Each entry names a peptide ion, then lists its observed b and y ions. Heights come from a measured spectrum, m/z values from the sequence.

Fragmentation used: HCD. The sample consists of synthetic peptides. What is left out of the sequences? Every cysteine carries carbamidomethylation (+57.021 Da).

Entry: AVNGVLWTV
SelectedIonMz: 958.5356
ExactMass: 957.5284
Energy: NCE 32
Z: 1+
MZ: [171.113, 219.134, 285.156, 342.177, 405.213, 441.246, 554.330, 740.409, 841.457]
relInt: [12, 13, 18, 100, 5, 54, 26, 15, 7]
ann: ["b2", "y2", "b3", "b4", "y3", "b5", "b6", "b7", "b8"]

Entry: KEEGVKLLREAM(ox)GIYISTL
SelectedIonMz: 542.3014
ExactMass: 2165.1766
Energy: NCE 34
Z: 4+
MZ: [132.102, 233.150, 258.145, 320.182, 387.187, 392.732, 444.209, 467.590, 486.598, 524.292, 541.976, 543.277, 578.647, 591.846, 627.364, 645.352, 671.372, 691.871, 700.882, 729.393, 748.413, 784.456, 785.935, 867.466, 924.008, 967.524]
relInt: [93, 58, 5, 5, 4, 4, 1, 5, 17, 26, 1, 24, 8, 2, 4, 5, 5, 1, 8, 40, 2, 1, 100, 65, 5, 1]
ann: ["y1", "y2", "b2", "y3", "b3", "b7^2", "b4", "b12^3", "b13^3", "b14^3", "y14^3", "b5", "b15^3", "b10^2", "b11^2", "b17^3", "b6", "y12^2", "b12^2", "b13^2", "y13^2", "b7", "b14^2", "b15^2", "b16^2", "b17^2"]

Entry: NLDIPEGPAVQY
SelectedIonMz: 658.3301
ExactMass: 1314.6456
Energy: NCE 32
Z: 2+
MZ: [182.081, 228.134, 310.140, 343.161, 409.208, 456.245, 577.298, 634.320, 739.362, 860.415, 907.452, 973.499, 1006.520]
relInt: [27, 100, 21, 80, 3, 14, 9, 12, 10, 54, 12, 3, 8]
ann: ["y1", "b2", "y2", "b3", "y3", "b4", "y5", "y6", "b7", "y8", "b9", "y9", "b10"]

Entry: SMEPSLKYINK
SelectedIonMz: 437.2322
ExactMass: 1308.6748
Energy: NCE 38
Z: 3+
MZ: [147.113, 219.080, 261.156, 348.122, 374.240, 433.261, 481.787, 537.303, 645.291, 665.398, 778.482, 865.514, 962.567]
relInt: [60, 41, 97, 3, 41, 18, 33, 100, 18, 39, 18, 38, 17]
ann: ["y1", "b2", "y2", "b3", "y3", "y7^2", "y8^2", "y4", "b6", "y5", "y6", "y7", "y8"]

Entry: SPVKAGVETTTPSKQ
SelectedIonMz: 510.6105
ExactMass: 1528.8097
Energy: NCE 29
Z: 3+
MZ: [147.076, 185.092, 230.132, 275.171, 280.656, 284.160, 320.195, 362.203, 384.716, 412.255, 435.240, 459.256, 483.293, 485.764, 540.314, 560.304, 623.836, 639.382, 661.352, 673.370, 762.399, 768.425, 869.473, 970.520, 1071.568]
relInt: [10, 19, 17, 10, 9, 6, 2, 8, 11, 4, 9, 100, 3, 1, 3, 31, 2, 11, 14, 5, 9, 15, 7, 2, 2]
ann: ["y1", "b2", "y4^2", "y2", "y5^2", "b3", "b7^2", "y3", "b8^2", "b4", "b9^2", "y4", "b5", "b10^2", "b6", "y5", "y12^2", "b7", "y6", "y13^2", "y7", "b8", "b9", "b10", "b11"]

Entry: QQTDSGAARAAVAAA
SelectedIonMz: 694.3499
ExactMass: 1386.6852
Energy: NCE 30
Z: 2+
MZ: [161.092, 232.129, 257.124, 358.172, 402.235, 458.218, 473.199, 493.736, 560.231, 578.789, 614.307, 629.373, 649.826, 700.410, 771.447, 828.469, 915.501, 986.465, 1030.528, 1131.575, 1156.571, 1227.608, 1259.634]
relInt: [62, 15, 53, 9, 1, 1, 3, 8, 3, 18, 21, 10, 19, 21, 15, 47, 59, 3, 43, 100, 7, 6, 3]
ann: ["y2", "y3", "b2", "b3", "y5", "b9^2", "b4", "b10^2", "b5", "b12^2", "b13^2", "y7", "b14^2", "y8", "y9", "y10", "y11", "b10", "y12", "y13", "b12", "b13", "y14"]

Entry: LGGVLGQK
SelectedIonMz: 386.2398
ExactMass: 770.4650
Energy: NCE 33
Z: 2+
MZ: [147.113, 171.113, 228.134, 275.171, 327.203, 332.193, 445.277, 544.345, 601.367, 658.388]
relInt: [16, 23, 13, 11, 13, 50, 40, 6, 27, 100]
ann: ["y1", "b2", "b3", "y2", "b4", "y3", "y4", "y5", "y6", "y7"]

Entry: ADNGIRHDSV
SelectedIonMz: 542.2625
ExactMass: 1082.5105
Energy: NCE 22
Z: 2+
MZ: [187.071, 205.118, 320.145, 358.136, 392.209, 440.207, 449.230, 457.204, 471.220, 483.723, 506.744, 613.305, 627.321, 726.389, 764.380, 783.411, 879.407, 897.454]
relInt: [3, 7, 3, 4, 1, 50, 100, 5, 3, 51, 11, 12, 4, 2, 8, 6, 7, 2]
ann: ["b2", "y2", "y3", "b4", "y7^2", "b8^2", "y8^2", "y4", "b5", "b9^2", "y9^2", "y5", "b6", "y6", "b7", "y7", "b8", "y8"]

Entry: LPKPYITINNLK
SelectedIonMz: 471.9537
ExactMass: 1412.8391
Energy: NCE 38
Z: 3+
MZ: [147.113, 211.144, 260.197, 301.187, 339.239, 374.240, 436.292, 488.283, 538.311, 599.355, 601.367, 702.414, 712.439, 813.487, 815.499, 978.562, 1075.615]
relInt: [20, 10, 27, 3, 13, 23, 3, 97, 13, 50, 50, 100, 13, 7, 33, 20, 47]
ann: ["y1", "b2", "y2", "y5^2", "b3", "y3", "b4", "y4", "y9^2", "b5", "y5", "y6", "b6", "b7", "y7", "y8", "y9"]

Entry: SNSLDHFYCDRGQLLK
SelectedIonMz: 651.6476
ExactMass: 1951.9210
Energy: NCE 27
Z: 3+
MZ: [147.113, 202.082, 260.197, 289.114, 357.735, 373.281, 495.263, 517.225, 576.795, 650.329, 654.284, 714.462, 718.859, 776.372, 790.831, 801.353, 832.914, 847.373, 876.430, 903.915, 933.452, 989.520, 1152.583, 1239.474, 1299.651]
relInt: [52, 57, 16, 30, 11, 2, 5, 5, 18, 30, 9, 5, 73, 73, 55, 7, 43, 77, 100, 52, 5, 5, 7, 2, 2]
ann: ["y1", "b2", "y2", "b3", "y6^2", "y3", "y8^2", "b5", "y9^2", "y10^2", "b6", "y6", "y11^2", "y12^2", "b13^2", "b7", "y13^2", "b14^2", "y14^2", "b15^2", "y15^2", "y8", "y9", "b10", "y10"]

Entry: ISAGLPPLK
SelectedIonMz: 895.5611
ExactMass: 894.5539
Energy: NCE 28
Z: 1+
MZ: [329.182, 357.250, 442.266, 454.302, 539.319, 567.386, 624.408, 695.445, 749.456, 782.477]
relInt: [5, 3, 2, 100, 2, 2, 3, 3, 2, 1]
ann: ["b4", "y3", "b5", "y4", "b6", "y5", "y6", "y7", "b8", "y8"]

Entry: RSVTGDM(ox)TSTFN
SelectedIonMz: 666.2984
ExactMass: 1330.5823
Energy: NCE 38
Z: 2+
MZ: [133.061, 244.140, 280.129, 308.656, 343.209, 381.177, 382.174, 432.698, 444.257, 501.278, 600.272, 616.305, 763.340, 864.388, 951.420, 1052.468, 1199.536]
relInt: [100, 6, 57, 7, 23, 3, 31, 8, 21, 9, 2, 87, 24, 16, 6, 10, 1]
ann: ["y1", "b2", "y2", "b6^2", "b3", "y3", "b7^2", "b8^2", "b4", "b5", "b11^2", "b6", "b7", "b8", "b9", "b10", "b11"]

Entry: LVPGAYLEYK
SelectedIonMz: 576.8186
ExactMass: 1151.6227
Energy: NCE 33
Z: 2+
MZ: [147.113, 213.160, 310.176, 439.219, 470.742, 552.303, 715.366, 786.403, 843.425, 940.477]
relInt: [7, 10, 19, 4, 100, 5, 6, 8, 26, 26]
ann: ["y1", "b2", "y2", "y3", "y8^2", "y4", "y5", "y6", "y7", "y8"]